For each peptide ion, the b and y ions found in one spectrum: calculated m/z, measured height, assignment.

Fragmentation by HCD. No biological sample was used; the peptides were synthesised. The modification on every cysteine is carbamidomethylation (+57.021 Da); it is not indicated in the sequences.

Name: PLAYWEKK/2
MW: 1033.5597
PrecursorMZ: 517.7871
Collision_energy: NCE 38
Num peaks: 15
147.113 47 y1
211.144 89 b2
275.208 87 y2
282.181 54 b3
377.200 3 y5²⁺
404.250 33 y3
412.719 2 y6²⁺
445.245 14 b4
469.261 3 y7²⁺
590.330 49 y4
631.324 4 b5
753.393 32 y5
760.366 5 b6
824.430 100 y6
937.514 54 y7

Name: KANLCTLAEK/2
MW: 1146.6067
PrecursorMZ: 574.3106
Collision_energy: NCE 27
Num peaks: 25
147.113 92 y1
200.139 34 b2
276.155 52 y2
294.152 1 b5²⁺
314.182 13 b3
344.676 4 b6²⁺
347.193 51 y3
401.218 6 b7²⁺
417.723 1 y7²⁺
427.266 16 b4
436.737 6 b8²⁺
460.277 14 y4
474.745 3 y8²⁺
501.258 2 b9²⁺
510.263 2 y9²⁺
561.324 23 y5
587.297 10 b5
688.345 14 b6
721.355 46 y6
801.429 25 b7
834.439 25 y7
872.466 38 b8
948.482 73 y8
1001.508 45 b9
1019.519 100 y9

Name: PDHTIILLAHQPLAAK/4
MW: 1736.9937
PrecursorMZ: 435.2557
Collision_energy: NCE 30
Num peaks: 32
147.113 45 y1
175.577 4 b3²⁺
213.087 3 b2
218.150 30 y2
226.100 9 b4²⁺
250.166 9 y5²⁺
282.642 14 b5²⁺
289.187 35 y3
350.146 32 b3
382.724 72 y7²⁺
395.727 8 b7²⁺
402.271 10 y4
418.243 71 y8²⁺
451.194 69 b4
474.785 79 y9²⁺
499.324 100 y5
531.327 84 y10²⁺
547.654 7 y15³⁺
556.317 5 b10²⁺
564.278 60 b5
587.869 41 y11²⁺
620.346 18 b11²⁺
627.382 27 y6
668.872 4 b12²⁺
677.362 36 b6
725.414 4 b13²⁺
764.441 30 y7
790.446 17 b7
835.478 28 y8
903.530 5 b8
948.562 15 y9
974.567 6 b9

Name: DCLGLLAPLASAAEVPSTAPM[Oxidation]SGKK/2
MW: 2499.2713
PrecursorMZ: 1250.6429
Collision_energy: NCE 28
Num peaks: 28
276.065 9 b2
389.149 6 b3
446.170 28 b4
559.254 47 b5
663.349 33 y6
672.339 47 b6
734.387 5 y7
743.376 67 b7
840.428 4 b8
879.459 42 y18²⁺
914.977 18 y19²⁺
953.512 6 b9
971.519 16 y20²⁺
1019.519 100 y10
1024.550 14 b10
1056.572 8 y22²⁺
1118.587 17 y11
1182.619 6 b12
1193.129 9 y24²⁺
1247.630 10 y12
1318.667 15 y13
1382.698 8 b14
1389.704 12 y14
1476.736 24 y15
1481.767 8 b15
1547.773 10 y16
1757.910 63 y18
1828.947 14 y19

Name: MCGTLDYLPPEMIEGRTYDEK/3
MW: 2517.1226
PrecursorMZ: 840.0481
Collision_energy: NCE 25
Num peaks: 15
147.113 8 y1
276.155 11 y2
292.078 25 b2
349.100 6 b3
391.182 5 y3
450.148 8 b4
563.232 5 b5
734.343 9 y12²⁺
782.869 100 y13²⁺
920.943 30 y15²⁺
978.456 38 y16²⁺
1034.998 25 y17²⁺
1085.522 7 y18²⁺
1114.033 34 y19²⁺
1564.731 12 y13

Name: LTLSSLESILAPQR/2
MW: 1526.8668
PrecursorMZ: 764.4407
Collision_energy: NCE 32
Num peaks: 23
175.119 16 y1
215.139 52 b2
303.178 2 y2
328.223 4 b3
400.230 100 y3
415.255 9 b4
471.267 93 y4
502.287 7 b5
584.352 72 y5
615.371 3 b6
657.375 2 y12²⁺
697.436 23 y6
744.414 5 b7
784.468 66 y7
831.446 6 b8
913.510 75 y8
944.530 2 b9
1026.594 30 y9
1057.614 2 b10
1113.626 38 y10
1200.658 51 y11
1313.742 18 y12
1414.790 2 y13

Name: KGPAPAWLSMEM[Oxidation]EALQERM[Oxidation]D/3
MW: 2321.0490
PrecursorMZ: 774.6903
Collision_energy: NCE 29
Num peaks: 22
134.045 24 y1
281.080 41 y2
354.214 49 b4
404.187 12 y6²⁺
437.181 49 y3
454.753 17 b9²⁺
522.303 34 b6
566.224 91 y4
658.312 29 b12²⁺
694.282 97 y5
708.383 85 b7
722.834 53 b13²⁺
758.352 37 b14²⁺
807.367 100 y6
821.467 83 b8
878.404 93 y7
908.499 46 b9
943.445 33 b17²⁺
1007.446 64 y8
1021.495 23 b18²⁺
1039.539 21 b10
1168.582 26 b11

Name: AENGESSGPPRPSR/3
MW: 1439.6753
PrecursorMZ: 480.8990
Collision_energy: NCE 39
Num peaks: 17
175.119 40 y1
201.087 36 b2
262.151 2 y2
306.682 2 y5²⁺
315.130 1 b3
355.209 23 y6²⁺
359.204 33 y3
383.720 33 y7²⁺
427.236 37 y8²⁺
470.752 100 y9²⁺
535.273 21 y10²⁺
563.784 84 y11²⁺
620.805 70 y12²⁺
685.326 2 y13²⁺
709.410 4 y6
766.432 5 y7
940.496 2 y9

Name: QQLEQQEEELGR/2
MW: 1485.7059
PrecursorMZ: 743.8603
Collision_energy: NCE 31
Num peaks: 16
175.119 13 y1
232.140 46 y2
257.124 44 b2
345.224 38 y3
370.208 11 b3
474.267 33 y4
494.738 2 y8²⁺
499.251 6 b4
603.310 43 y5
615.802 2 y10²⁺
732.352 67 y6
860.411 75 y7
988.469 87 y8
1117.512 92 y9
1230.596 100 y10
1358.655 2 y11

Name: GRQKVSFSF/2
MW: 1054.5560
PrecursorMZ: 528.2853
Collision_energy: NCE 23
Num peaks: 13
166.086 25 y1
214.130 6 b2
253.118 66 y2
328.696 7 b6²⁺
400.187 14 y3
402.230 72 b7²⁺
445.746 100 b8²⁺
470.283 13 b4
487.219 18 y4
569.352 51 b5
586.287 9 y5
656.384 26 b6
803.452 54 b7